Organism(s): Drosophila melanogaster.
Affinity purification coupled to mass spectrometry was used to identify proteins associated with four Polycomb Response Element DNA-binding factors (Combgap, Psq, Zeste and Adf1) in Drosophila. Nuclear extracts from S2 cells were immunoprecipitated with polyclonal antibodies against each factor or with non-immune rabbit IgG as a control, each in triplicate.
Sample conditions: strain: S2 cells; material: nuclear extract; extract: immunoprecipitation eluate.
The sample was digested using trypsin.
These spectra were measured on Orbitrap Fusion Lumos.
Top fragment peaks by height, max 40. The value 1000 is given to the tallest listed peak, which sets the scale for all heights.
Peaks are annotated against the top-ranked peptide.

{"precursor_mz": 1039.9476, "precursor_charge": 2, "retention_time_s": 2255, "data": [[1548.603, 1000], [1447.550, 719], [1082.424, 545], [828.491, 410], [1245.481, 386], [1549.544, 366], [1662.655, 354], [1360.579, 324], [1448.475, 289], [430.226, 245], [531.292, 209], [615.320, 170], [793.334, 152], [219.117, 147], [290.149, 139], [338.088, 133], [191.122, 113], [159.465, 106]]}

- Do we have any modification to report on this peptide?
  Yes (oxidation on M14).

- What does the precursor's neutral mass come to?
  2077.881 Da, calculated as (m/z − 1.00728) × 2.

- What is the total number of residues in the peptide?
  It has 19 residues.

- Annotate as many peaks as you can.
  m/z 430.226: y4
m/z 793.334: y7
m/z 1082.424: y10
m/z 1245.481: y11
m/z 1447.550: y13
m/z 219.117: b2
m/z 290.149: b3
m/z 531.292: b5
m/z 1548.603: b14
m/z 615.320: b6-NH3

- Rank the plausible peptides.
  1) AFAQLTSDYSSDDM(ox)TPDAK (99%)

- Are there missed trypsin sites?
  It has none.